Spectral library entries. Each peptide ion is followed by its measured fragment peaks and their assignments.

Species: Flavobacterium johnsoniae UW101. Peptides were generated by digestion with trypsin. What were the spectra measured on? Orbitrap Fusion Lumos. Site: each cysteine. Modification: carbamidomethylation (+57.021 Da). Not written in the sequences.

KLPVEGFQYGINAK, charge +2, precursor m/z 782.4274
136.075 26 imm Y
141.331 6
147.112 13 y1
148.687 7
150.849 6
169.133 82 PV-CO internal
174.054 14
178.218 8
181.133 10
197.128 50 PV internal
197.165 10
214.192 7 a2
218.149 14 y2
242.186 16 b2
253.165 12
257.567 8
270.192 8
326.171 30 PVE internal
330.494 8
332.193 46 y3
445.277 11 y4
502.298 19 y5
548.089 9
658.316 11 PVEGFQ internal
660.345 22
661.838 49 y12²⁺
665.361 42 y6
718.384 16 y13²⁺
776.393 14 y7-NH3
788.404 21
793.415 11 y7
903.428 34
940.485 12 y8
997.506 59 y9
1003.492 12
1108.531 12 y10-H2O
1119.584 9 b10
1126.549 100 y10
1176.547 14
1225.619 45 y11
1305.649 13 y12-NH3
1322.668 94 y12
1344.418 11
ID confidence: confident, 99%

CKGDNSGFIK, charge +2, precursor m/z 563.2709
106.661 6
110.071 6
120.080 10 imm F
129.102 77 y1-H2O
130.086 15 y1-NH3
132.003 6
133.043 11 a1
134.619 6
147.113 26 y1
149.682 6
150.994 7
161.484 7
167.518 6
175.119 12
178.249 6
179.947 8
209.139 13
227.085 9
260.197 20 y2
271.122 14 b2-H2O
272.106 10 b2-NH3
272.172 49
279.940 8
289.134 14 b2
306.511 9
311.743 8
316.249 9
370.279 9
461.179 10 b4
461.433 8
483.256 16 y9²⁺
530.279 10
554.271 9 parent-H2O²⁺
584.311 9
588.468 8
611.448 9
701.267 9 b7-H2O
719.273 10 b7
724.756 9
837.409 100 y8
856.320 19
866.346 17 b8
872.099 10
891.357 12
ID confidence: confident, 99%

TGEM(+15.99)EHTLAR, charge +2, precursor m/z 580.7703
109.116 9
109.575 8
110.071 16 imm H
110.776 8
115.050 7
123.024 9
125.646 8
127.873 11
129.101 19
135.797 9
159.076 17 b2
174.766 11
175.118 31 y1
177.510 11
189.495 12
195.276 11
246.155 35 y2
259.786 12
270.108 24 b3-H2O
276.134 25
277.085 15 EM(+15.99) internal
288.118 33 b3
359.239 17 y3
374.152 14
405.216 19 y7-CH4SO²⁺
437.216 25 y7²⁺
460.286 57 y4
460.732 19
492.729 23 y8-H2O²⁺
498.248 23 y9-CH4SO²⁺
526.108 13
530.245 43 y9²⁺
539.767 32
548.772 100 parent-CH4SO²⁺
571.766 53 parent-H2O²⁺
597.344 73 y5
726.387 38 y6
735.349 12
809.427 27 y7-CH4SO
858.427 58
ID confidence: confident, 99%

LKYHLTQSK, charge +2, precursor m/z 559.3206
110.071 4 imm H
129.101 100 y1-H2O
130.085 6 y1-NH3
131.130 2
136.075 7 imm Y
147.112 12 y1
160.588 2
169.353 2
172.749 2
175.118 3
178.209 2
181.061 2
197.164 4
216.133 3 y2-H2O
225.159 3 b2-NH3
234.144 15 y2
235.024 2
242.185 15 b2
244.130 2
251.149 4 HL internal
273.134 3 YH-CO internal
274.155 2
284.103 2
292.164 2 KY internal
301.128 14 YH internal
320.159 10
337.865 2
344.191 3 y3-H2O
345.176 4 y3-NH3
357.199 8 y6²⁺
362.202 4 y3
387.237 4 b3-H2O
405.248 13 b3
414.212 11 YHL internal
430.226 2 LTQS internal
438.731 15 y7²⁺
445.239 2 y4-H2O
462.245 2
463.250 27 y4
499.286 2
502.779 16 y8²⁺
510.234 2
514.313 5 a4
541.179 2
542.307 7 b4
549.188 3
549.795 2
550.316 6 parent-H2O²⁺
550.815 7 parent-H2O²⁺+i
567.289 3
576.333 31 y5
643.316 7
655.391 3 b5
695.380 4 y6-H2O
713.391 43 y6
730.348 3
771.415 3
789.364 3
858.445 8 y7-H2O
876.454 68 y7
884.498 4 b7
971.520 3 b8
989.544 3
1004.549 5 y8
ID confidence: confident, 99%

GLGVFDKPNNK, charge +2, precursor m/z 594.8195
110.071 8
119.914 4
120.080 19 imm F
129.102 95 y1-H2O
130.086 8 y1-NH3
133.254 5
136.075 11
137.150 5
141.972 5
143.117 74 a2
145.169 5
147.112 14 y1
147.756 5
148.832 6
157.096 10 GV internal
160.345 5
161.742 5
168.186 7
171.112 38 b2
173.992 6
175.118 9
215.138 6
225.160 7
228.133 62 b3
229.117 7
244.129 11 y2-NH3
244.164 8
261.155 12 y2
299.207 48 a4
327.202 9 b4
352.092 6
391.197 10 FDK internal
431.724 24 y7²⁺
442.227 10
455.223 15 y4-NH3
472.250 75 y4
509.769 20 y9²⁺
547.593 6
600.345 47 y5
715.371 37 y6
819.414 7
844.425 11 y7-H2O
845.416 24 y7-NH3
862.440 100 y7
989.500 8
1001.508 12 y9-NH3
1018.529 49 y9
ID confidence: confident, 99%

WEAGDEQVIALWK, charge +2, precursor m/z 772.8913
130.065 43
130.086 12 y1-NH3
132.080 11
138.055 7
147.113 14 y1
159.091 100 imm W
170.060 40
187.086 9
216.102 93
225.102 28
243.113 13
244.094 6 AGD internal
253.097 13
258.109 7 EQ internal
270.123 6
271.108 23
284.196 5 VIA internal
288.135 41 a2
299.103 31
300.171 5 LW internal
316.129 49 b2
316.165 7 y2-NH3
324.134 7
333.192 49 y2
339.166 10 EQV-H2O internal
341.219 6 QVI internal
342.145 5
352.129 7
355.125 8 DEQ-H2O internal
357.177 6 EQV internal
370.140 5
373.135 9 DEQ internal
387.165 8 b3
390.160 5
446.277 19 y3
472.201 6 DEQV internal
484.165 6
501.194 9
517.314 48 y4
542.189 15
582.304 6
600.263 17
630.399 31 y5
642.312 6
668.324 6
671.300 6
686.360 5
695.336 6
711.290 6
713.348 15
729.465 18 y6
755.357 5
784.384 17
799.287 8 b7-NH3
826.434 6
857.527 14 y7
897.467 10
913.426 8
986.572 10 y8
1101.599 8 y9
1156.638 5
1158.615 21 y10
1229.653 53 y11
1358.696 10 y12
ID confidence: confident, 99%